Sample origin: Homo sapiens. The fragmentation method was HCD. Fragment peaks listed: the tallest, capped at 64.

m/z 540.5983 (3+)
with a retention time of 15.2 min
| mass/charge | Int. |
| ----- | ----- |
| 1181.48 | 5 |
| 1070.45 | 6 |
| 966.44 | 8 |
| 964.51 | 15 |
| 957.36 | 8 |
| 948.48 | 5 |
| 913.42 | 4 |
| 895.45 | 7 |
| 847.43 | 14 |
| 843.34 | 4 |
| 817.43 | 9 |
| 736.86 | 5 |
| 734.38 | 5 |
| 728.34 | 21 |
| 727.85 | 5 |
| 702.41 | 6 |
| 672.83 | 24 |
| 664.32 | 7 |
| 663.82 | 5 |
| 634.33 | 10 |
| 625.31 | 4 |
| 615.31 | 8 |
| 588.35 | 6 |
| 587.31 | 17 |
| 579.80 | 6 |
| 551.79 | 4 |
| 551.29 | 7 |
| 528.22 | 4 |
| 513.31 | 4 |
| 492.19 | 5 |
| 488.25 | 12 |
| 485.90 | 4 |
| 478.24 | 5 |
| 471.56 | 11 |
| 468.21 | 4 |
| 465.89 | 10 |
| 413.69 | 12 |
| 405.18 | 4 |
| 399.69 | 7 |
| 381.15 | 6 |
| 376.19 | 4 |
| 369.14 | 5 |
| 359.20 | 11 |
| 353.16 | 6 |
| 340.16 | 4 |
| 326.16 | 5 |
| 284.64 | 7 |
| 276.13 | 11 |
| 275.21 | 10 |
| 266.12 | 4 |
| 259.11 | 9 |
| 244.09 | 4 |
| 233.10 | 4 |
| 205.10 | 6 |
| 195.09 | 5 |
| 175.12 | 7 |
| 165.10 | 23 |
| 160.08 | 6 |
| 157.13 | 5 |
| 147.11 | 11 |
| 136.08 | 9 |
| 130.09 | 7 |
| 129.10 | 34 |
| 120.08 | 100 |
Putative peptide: FQDAGHFDAENIKK
Reliability: confident
Molecular formula: C72H106N20O23 | Calculated monoisotopic mass: 1618.7740 Da | Error: -0.6 ppm | Bonds covered: 10 of 13 | From protein: Spectrin alpha chain, non-erythrocytic 1 (SPTAN1, Q13813) | Location: 744-757 | Protein's organism: Homo sapiens | Order not shown by the fragments: A9-I12
Fragment assignments: imm(F) 120.08, y(1)-H2O 129.10, y(1)-NH3 130.09, y(1) 147.11, internal-GH 195.09, internal-QD 244.09, b(2)-NH3 259.11, internal-AGH 266.12, y(2) 275.21, b(2) 276.13, internal-DAGH 381.15, y(9)++ 551.29, y(10)++ 579.80, y(11)++ 615.31, y(12)-H2O++ 663.82, y(12)-NH3++ 664.32, y(12)++ 672.83, y(6) 702.41, y(13)-H2O++ 727.85, b(13)-H2O++ 728.34, y(13)++ 736.86, y(7) 817.43, y(8) 964.51